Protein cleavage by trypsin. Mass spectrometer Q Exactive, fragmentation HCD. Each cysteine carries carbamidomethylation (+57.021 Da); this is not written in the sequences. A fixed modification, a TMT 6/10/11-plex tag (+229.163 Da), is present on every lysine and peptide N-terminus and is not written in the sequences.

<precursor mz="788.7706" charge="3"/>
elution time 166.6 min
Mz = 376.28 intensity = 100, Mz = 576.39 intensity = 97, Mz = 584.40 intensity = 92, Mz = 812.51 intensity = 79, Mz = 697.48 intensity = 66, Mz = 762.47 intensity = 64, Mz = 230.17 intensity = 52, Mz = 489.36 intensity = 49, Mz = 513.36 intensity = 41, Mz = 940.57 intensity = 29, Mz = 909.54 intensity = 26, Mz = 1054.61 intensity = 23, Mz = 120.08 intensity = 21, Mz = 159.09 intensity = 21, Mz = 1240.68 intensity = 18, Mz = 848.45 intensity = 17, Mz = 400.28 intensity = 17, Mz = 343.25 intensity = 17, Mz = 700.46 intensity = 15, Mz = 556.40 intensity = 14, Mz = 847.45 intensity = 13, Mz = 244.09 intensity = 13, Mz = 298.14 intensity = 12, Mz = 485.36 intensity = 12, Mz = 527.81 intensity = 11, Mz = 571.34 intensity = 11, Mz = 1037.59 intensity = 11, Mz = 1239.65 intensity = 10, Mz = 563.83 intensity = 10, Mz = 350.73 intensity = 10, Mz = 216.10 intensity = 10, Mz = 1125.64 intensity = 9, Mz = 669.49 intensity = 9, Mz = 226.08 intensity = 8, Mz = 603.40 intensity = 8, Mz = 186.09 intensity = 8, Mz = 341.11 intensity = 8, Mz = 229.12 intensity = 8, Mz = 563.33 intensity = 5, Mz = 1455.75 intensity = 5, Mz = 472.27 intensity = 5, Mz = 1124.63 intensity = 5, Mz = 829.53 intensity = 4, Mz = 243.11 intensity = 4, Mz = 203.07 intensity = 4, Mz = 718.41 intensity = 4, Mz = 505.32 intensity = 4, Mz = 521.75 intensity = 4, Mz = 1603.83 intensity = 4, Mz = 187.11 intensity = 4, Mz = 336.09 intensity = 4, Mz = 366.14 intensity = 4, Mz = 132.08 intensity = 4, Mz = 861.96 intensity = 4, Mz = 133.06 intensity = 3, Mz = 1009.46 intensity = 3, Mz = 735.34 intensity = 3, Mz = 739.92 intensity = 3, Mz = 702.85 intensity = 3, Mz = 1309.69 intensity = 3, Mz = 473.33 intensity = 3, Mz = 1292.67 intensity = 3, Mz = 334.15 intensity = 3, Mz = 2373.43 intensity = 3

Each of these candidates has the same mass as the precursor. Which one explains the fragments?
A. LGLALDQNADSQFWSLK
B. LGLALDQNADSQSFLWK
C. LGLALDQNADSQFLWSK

Pick A, LGLALDQNADSQFWSLK.

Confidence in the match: 99%
Fragment ions: y1 = 376.28 | y3 = 576.39 | b4 = 584.40 | b6 = 812.51 | b5 = 697.48 | y4 = 762.47 | whole tag = 230.17 | y2 = 489.36 | b3 = 513.36 | b7 = 940.57 | y5 = 909.54 | b8 = 1054.61 | Imm-F = 120.08 | Imm-W = 159.09 | b10 = 1240.68 | b2 = 400.28 | b1 = 343.25 | a4 = 556.40 | DQ internal = 244.09 | a3 = 485.36 | y6 = 1037.59 | y8 = 1239.65 | SQ internal = 216.10 | b9 = 1125.64 | a5 = 669.49 | NA internal = 186.09 | LD internal = 229.12 | b12 = 1455.75 | y7 = 1124.63 | QN internal = 243.11 | DS internal = 203.07 | b11-H2O = 1309.69 | y9-H2O = 1292.67 | FW internal = 334.15